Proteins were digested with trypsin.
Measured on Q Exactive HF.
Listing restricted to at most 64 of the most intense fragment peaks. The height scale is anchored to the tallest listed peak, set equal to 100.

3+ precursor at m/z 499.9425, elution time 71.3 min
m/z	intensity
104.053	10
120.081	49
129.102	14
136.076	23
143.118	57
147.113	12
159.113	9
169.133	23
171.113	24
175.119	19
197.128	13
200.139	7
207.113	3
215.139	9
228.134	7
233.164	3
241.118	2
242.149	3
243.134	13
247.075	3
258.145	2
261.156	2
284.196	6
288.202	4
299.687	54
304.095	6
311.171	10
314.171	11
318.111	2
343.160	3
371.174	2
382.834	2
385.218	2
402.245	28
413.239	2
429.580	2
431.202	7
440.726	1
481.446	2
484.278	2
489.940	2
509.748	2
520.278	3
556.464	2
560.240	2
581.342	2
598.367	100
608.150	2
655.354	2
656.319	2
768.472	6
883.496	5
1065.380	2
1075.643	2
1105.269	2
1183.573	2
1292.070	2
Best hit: GILEAMDGLPVNIR - 99%
Modifications: none
Intensity explained: 72%
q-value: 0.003
Neutral mass: 1496.806 Da
Matched peaks: [(104.053, "Imm-M"), (143.118, "a2"), (169.133, "internal PV-CO"), (171.113, "b2"), (175.119, "y1"), (197.128, "internal PV"), (200.139, "internal NI-CO"), (215.139, "internal LE-CO"), (228.134, "internal NI"), (243.134, "internal LE"), (247.075, "internal MD"), (284.196, "b3"), (288.202, "y2"), (299.687, "y5++"), (304.095, "internal MDG"), (311.171, "internal PVN"), (314.171, "internal LEA"), (318.111, "internal AMD"), (385.218, "y3-NH3"), (402.245, "y3"), (413.239, "b4"), (484.278, "b5"), (581.342, "y5-NH3"), (598.367, "y5"), (655.354, "y12-H2O++"), (768.472, "y7"), (883.496, "y8")]